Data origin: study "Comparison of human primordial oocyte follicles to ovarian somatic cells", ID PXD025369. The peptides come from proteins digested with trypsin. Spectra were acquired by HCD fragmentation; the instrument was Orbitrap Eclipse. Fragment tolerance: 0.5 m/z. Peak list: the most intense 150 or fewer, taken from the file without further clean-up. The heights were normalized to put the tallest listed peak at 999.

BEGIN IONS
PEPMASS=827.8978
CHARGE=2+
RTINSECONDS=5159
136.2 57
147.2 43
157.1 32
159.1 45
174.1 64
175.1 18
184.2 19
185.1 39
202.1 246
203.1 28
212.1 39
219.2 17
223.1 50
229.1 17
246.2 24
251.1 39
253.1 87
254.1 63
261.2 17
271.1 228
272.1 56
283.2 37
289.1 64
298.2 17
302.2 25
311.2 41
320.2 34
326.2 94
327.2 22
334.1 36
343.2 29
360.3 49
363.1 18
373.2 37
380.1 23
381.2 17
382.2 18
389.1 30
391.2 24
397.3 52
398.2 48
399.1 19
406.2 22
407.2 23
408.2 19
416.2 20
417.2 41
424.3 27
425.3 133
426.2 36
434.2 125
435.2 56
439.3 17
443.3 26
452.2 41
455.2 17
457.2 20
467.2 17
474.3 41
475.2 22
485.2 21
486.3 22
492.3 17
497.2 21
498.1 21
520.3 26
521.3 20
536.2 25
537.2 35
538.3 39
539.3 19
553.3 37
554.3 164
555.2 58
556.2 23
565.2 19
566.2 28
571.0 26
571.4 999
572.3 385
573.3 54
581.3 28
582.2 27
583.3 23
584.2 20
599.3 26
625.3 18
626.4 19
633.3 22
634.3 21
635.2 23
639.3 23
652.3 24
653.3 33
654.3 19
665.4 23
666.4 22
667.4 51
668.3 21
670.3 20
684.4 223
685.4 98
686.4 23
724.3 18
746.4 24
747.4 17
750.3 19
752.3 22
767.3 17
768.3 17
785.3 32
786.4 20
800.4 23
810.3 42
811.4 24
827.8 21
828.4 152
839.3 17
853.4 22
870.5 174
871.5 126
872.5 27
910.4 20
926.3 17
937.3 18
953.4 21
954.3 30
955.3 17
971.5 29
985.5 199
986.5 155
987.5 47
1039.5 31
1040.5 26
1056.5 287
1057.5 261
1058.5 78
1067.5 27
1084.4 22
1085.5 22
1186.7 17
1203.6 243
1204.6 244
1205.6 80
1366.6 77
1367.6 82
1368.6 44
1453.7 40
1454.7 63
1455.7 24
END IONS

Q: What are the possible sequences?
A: NSSYFADWLPNNVK
Probability correct: 99%
Other possibilities: none close

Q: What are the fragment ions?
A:
147.2 → y1
159.1 → W immonium
174.1 → a2
185.1 → b2-17
202.1 → b2
246.2 → y2
271.1 → b3-18
289.1 → b3
343.2 → y3-17
360.3 → y3
424.3 → a4
434.2 → b4-18
452.2 → b4
474.3 → y4
553.3 → y5-18
554.3 → y5-17
555.2 → y5-17 isotope
571.4 → y5
572.3 → y5 isotope
581.3 → b5-18
599.3 → b5
652.3 → b6-18
653.3 → b6-17
667.4 → y6-17
668.3 → y6-17 isotope
670.3 → b6
684.4 → y6
685.4 → y6 isotope
785.3 → b7
786.4 → b7 isotope
853.4 → y7-17
870.5 → y7
953.4 → b8-18
954.3 → b8-17
955.3 → b8-17 isotope
971.5 → b8
985.5 → y8
986.5 → y8 isotope
1056.5 → y9
1067.5 → b9-17
1084.4 → b9
1203.6 → y10
1366.6 → y11
1367.6 → y11 isotope
1453.7 → y12